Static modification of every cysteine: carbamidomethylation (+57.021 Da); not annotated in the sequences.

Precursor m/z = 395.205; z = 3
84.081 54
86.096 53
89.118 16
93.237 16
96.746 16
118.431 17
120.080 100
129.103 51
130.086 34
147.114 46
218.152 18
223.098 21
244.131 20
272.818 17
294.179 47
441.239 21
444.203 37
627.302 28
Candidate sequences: {"DKEALDAFFK": 0.99}
Modified residues: none | Elemental formula: C55H82N12O17 | Matched intensity: 80% | Backbone bonds with an ion: 6 of 9 | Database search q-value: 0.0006 | Protein: Ribonucleoside-diphosphate reductase (nrdE, A0A0H2ZNG8) | Position in protein: 31-40 | Species: Streptococcus pneumoniae | Order not fixed by the main ion series: D1-K2, E3-A4, D6-A7
Annotated peaks: {"imm. K-NH3": 84.081, "imm. L/I": 86.096, "imm. F": 120.080, "y1-H2O": 129.103, "y1-NH3": 130.086, "y1": 147.114, "b2": 244.131, "y2": 294.179, "y3": 441.239, "b4": 444.203, "y5": 627.302}

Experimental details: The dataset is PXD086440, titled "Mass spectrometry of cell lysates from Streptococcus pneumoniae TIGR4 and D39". Species listed for the study: Streptococcus pneumoniae TIGR4 and Streptococcus pneumoniae D39. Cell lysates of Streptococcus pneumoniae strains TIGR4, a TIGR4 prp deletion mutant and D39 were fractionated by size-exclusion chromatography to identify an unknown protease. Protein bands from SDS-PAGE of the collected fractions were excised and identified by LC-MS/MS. Peptides were produced with trypsin as the protease. Recorded on Q Exactive HF.